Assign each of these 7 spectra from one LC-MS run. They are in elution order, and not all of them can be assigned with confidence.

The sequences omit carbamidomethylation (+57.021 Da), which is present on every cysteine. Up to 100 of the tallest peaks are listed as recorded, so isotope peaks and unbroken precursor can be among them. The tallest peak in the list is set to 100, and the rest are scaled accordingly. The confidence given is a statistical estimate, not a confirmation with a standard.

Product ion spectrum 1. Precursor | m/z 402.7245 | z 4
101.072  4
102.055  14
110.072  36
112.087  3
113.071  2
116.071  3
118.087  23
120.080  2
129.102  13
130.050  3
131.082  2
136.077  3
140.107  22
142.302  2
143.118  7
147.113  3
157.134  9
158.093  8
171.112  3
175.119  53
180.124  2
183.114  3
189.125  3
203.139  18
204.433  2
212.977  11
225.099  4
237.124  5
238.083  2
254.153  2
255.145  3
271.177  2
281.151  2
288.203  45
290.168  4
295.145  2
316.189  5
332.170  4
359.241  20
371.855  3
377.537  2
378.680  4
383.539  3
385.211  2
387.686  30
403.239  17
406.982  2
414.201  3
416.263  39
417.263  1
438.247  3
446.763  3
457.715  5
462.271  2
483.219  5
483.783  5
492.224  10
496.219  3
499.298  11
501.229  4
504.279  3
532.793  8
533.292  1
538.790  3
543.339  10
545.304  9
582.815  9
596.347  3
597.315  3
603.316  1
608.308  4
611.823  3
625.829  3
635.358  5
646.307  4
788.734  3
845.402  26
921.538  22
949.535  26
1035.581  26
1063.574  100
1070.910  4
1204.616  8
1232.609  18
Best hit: [Propionyl]-KNRPRPSGNEGAIR
Assignment confidence: low
Other contenders: K[Propionyl]NRPRPSGNEGAIR (very low)
Labelled peaks (best match):
mz,ion
175.119,y1
288.203,y2
359.241,y3
180.124,y3(2+)
416.263,y4
545.304,y5
385.211,y11(3+)
446.763,b7(2+)
949.535,b8
1063.574,b9
158.093,y1-17
438.247,b3-17
1232.609,b11-17
157.134,a1
271.177,a2
921.538,a8
1035.581,a9
102.055,immonium E
112.087,immonium R-17
417.263,y4 isotope

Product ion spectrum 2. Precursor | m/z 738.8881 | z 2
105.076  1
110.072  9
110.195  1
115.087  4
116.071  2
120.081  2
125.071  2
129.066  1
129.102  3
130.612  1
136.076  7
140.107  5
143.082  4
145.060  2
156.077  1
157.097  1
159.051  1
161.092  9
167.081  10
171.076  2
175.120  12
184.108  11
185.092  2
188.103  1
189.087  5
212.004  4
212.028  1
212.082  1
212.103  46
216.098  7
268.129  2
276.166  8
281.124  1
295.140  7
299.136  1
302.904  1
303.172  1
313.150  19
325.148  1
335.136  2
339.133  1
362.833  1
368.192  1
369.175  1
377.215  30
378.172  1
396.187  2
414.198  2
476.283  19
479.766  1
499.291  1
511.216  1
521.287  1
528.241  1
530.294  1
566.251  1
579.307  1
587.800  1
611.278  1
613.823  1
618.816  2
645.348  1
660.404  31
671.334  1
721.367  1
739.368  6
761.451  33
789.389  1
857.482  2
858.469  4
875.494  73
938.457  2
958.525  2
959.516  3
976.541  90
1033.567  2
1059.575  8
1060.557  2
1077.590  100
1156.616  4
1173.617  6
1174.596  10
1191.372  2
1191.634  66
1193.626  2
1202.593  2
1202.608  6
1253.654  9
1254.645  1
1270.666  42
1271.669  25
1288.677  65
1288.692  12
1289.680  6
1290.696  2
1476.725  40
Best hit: TSPNTTNTK[Propionyl]VTTR
Assignment confidence: fairly high
Labelled peaks:
mz,ion
175.120,y1
276.166,y2
377.215,y3
476.283,y4
660.404,y5
761.451,y6
875.494,y7
976.541,y8
1077.590,y9
1191.634,y10
1288.692,y11
189.087,b2
857.482,y7-18
858.469,y7-17
958.525,y8-18
959.516,y8-17
479.766,y8-18(2+)
1059.575,y9-18
1060.557,y9-17
530.294,y9-18(2+)
1173.617,y10-18
1174.596,y10-17
1270.666,y11-18
171.076,b2-18
268.129,b3-18
161.092,a2
157.097,internal SP-28
167.081,internal SP-18
184.108,internal PN-28
185.092,internal SP
188.103,internal NT-28
212.103,internal PN
216.098,internal NT
281.124,internal SPN-18
295.140,internal PNT-18
299.136,internal SPN
313.150,internal PNT
414.198,internal PNTT
499.291,internal NTK[Propionyl]V
528.241,internal PNTTN
1271.669,y11-18 isotope

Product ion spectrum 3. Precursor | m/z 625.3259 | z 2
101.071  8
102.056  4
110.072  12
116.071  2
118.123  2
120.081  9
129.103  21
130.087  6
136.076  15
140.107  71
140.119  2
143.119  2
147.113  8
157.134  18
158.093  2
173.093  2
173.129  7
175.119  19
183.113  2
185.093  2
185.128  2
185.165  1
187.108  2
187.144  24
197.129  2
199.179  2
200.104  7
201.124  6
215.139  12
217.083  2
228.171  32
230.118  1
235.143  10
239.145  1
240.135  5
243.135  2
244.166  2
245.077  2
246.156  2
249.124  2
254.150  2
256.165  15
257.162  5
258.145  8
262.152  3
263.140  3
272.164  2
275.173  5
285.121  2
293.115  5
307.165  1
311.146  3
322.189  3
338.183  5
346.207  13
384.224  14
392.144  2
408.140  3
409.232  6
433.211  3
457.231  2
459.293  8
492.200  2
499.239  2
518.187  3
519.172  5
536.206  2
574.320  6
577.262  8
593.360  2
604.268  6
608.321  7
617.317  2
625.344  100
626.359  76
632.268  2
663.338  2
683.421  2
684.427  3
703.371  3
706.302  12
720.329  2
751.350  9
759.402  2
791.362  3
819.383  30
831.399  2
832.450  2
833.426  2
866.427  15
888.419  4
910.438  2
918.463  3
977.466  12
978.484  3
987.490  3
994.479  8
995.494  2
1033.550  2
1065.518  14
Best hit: K[Propionyl]AQYEDIAQK
Assignment confidence: fairly high
Labelled peaks:
mz,ion
147.113,y1
275.173,y2
346.207,y3
459.293,y4
574.320,y5
703.371,y6
866.427,y7
994.479,y8
1065.518,y9
256.165,b2
384.224,b3
791.362,b6
129.103,y1-18
130.087,y1-17
257.162,y2-18
258.145,y2-17
977.466,y8-17
157.134,a1
228.171,a2
408.140,internal YED
101.071,immonium Q
102.056,immonium E
136.076,immonium Y

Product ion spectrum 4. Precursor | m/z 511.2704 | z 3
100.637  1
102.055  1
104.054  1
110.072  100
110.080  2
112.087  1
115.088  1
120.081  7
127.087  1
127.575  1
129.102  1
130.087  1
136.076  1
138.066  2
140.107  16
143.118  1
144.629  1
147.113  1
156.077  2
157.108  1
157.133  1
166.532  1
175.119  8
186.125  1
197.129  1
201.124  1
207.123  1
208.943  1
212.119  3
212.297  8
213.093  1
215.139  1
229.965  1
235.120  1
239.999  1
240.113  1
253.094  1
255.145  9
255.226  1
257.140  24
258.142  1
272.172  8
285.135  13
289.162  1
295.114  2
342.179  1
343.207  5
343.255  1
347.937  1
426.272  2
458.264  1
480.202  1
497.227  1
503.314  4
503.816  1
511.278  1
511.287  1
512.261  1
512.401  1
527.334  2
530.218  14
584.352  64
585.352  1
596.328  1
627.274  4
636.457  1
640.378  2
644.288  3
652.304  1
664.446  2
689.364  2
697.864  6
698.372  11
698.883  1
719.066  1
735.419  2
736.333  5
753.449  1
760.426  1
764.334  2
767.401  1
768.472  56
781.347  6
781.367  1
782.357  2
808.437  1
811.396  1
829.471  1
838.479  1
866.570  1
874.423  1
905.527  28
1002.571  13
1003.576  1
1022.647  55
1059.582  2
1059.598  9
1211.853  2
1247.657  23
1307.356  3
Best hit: HFGMGPHK[Propionyl]GK[Propionyl]APR
Assignment confidence: fairly high
Labelled peaks:
mz,ion
175.119,y1
272.172,y2
343.207,y3
527.334,y4
584.352,y5
768.472,y6
905.527,y7
1002.571,y8
1059.598,y9
1247.657,y11
697.864,y12(2+)
285.135,b2
530.218,b5
627.274,b6
764.334,b7
157.108,y1-18
255.145,y2-17
689.364,y12-17(2+)
257.140,a2
736.333,a7
207.123,internal PH-28
235.120,internal PH
426.272,internal K[Propionyl]GK[Propionyl]
104.054,immonium M
110.072,immonium H
112.087,immonium R-17
120.081,immonium F
258.142,a2 isotope
585.352,y5 isotope
1003.576,y8 isotope

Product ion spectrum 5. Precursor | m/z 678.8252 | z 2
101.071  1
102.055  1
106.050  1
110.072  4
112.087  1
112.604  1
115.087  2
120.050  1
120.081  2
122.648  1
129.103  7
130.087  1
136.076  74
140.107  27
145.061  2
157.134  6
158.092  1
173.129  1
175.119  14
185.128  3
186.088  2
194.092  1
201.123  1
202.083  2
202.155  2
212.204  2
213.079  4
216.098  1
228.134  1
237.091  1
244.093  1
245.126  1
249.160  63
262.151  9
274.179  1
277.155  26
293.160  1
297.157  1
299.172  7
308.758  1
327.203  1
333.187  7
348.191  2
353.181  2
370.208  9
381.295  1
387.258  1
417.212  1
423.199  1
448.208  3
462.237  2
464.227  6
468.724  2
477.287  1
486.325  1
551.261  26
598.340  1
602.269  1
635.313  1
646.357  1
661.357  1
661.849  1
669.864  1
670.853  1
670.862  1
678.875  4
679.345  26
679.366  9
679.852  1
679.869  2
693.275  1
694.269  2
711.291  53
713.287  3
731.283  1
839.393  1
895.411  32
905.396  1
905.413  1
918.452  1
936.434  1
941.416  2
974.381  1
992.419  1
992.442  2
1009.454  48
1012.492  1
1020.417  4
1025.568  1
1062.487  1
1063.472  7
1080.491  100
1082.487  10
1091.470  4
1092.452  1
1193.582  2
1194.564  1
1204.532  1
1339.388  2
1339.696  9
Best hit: YLANK[Propionyl]CSMASR
Assignment confidence: fairly high
Labelled peaks:
mz,ion
175.119,y1
262.151,y2
333.187,y3
464.227,y4
551.261,y5
711.291,y6
895.411,y7
448.208,y7(2+)
1009.454,y8
1080.491,y9
1193.582,y10
277.155,b2
348.191,b3
462.237,b4
646.357,b5
158.092,y1-17
245.126,y2-17
693.275,y6-18
694.269,y6-17
992.419,y8-17
1062.487,y9-18
1063.472,y9-17
249.160,a2
157.134,internal LA-28
185.128,internal LA
186.088,internal AN
299.172,internal NK[Propionyl]
370.208,internal ANK[Propionyl]
112.087,immonium R-17
136.076,immonium Y

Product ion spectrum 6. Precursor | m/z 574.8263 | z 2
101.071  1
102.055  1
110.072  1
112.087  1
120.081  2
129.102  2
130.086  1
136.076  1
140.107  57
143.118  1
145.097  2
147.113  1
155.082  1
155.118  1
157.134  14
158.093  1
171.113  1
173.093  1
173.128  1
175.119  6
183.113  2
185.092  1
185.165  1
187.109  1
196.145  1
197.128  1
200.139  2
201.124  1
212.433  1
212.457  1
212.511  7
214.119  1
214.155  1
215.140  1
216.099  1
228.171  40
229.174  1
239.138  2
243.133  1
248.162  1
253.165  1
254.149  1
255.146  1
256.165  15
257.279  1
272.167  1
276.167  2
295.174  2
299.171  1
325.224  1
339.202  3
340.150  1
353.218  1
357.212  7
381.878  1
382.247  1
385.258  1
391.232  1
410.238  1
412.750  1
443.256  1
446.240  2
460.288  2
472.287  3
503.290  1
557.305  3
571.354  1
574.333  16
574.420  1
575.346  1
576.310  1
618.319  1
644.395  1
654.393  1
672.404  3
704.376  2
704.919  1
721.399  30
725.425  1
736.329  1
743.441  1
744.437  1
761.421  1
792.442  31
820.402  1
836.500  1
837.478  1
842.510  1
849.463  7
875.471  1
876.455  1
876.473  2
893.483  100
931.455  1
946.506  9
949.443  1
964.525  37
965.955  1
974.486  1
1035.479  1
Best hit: K[Propionyl]ATAFNK[Propionyl]TR
Assignment confidence: low
Other contenders: [Propionyl]-KATAFNK[Propionyl]TR (very low)
Labelled peaks (best match):
mz,ion
175.119,y1
276.167,y2
460.288,y3
721.399,y5
792.442,y6
893.483,y7
964.525,y8
256.165,b2
357.212,b3
158.093,y1-17
443.256,y3-17
704.376,y5-17
875.471,y7-18
876.455,y7-17
946.506,y8-18
239.138,b2-17
339.202,b3-18
410.238,b4-18
557.305,b5-18
157.134,a1
228.171,a2
145.097,internal AT-28
155.082,internal AT-18
173.093,internal AT
299.171,internal NK[Propionyl]
446.240,internal FNK[Propionyl]
112.087,immonium R-17
120.081,immonium F
229.174,a2 isotope

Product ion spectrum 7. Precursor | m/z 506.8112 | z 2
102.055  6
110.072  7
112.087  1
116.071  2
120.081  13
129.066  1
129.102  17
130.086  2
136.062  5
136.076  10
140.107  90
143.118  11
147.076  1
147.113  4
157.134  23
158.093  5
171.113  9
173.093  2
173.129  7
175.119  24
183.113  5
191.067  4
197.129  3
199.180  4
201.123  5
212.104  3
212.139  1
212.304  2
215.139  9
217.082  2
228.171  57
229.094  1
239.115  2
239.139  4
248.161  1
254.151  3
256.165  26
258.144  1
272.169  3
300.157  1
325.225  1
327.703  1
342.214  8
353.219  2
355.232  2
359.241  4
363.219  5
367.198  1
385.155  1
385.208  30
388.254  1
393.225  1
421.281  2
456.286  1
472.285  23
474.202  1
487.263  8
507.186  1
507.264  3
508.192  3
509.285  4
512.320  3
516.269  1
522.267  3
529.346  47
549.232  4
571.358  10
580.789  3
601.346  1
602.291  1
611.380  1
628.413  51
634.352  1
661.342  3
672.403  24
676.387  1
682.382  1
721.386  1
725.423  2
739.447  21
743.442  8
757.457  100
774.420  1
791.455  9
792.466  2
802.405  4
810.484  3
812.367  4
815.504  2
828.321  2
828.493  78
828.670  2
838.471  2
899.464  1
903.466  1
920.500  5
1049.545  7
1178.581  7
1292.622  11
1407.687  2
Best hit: K[Propionyl]AEVGLK[Propionyl]R
Assignment confidence: fairly high
Labelled peaks:
mz,ion
175.119,y1
359.241,y2
529.346,y4
628.413,y5
757.457,y6
828.493,y7
256.165,b2
385.208,b3
158.093,y1-17
342.214,y2-17
512.320,y4-17
739.447,y6-18
810.484,y7-18
239.139,b2-17
367.198,b3-18
157.134,a1
228.171,a2
143.118,internal GL-28
171.113,internal GL
300.157,internal AEV
355.232,internal GLK[Propionyl]
102.055,immonium E
112.087,immonium R-17

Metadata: Sample from Saccharomyces cerevisiae. Histones extracted with acidified ethanol and processed by filter-aided sample preparation; peptides separated on home-made C18 column, 56-min acetonitrile gradient, Easy nLC-1000 with Q Exactive HF, data-dependent top-15 HCD. Digestion protease: trypsin. The mass spectrometer used for acquisition was Q Exactive HF.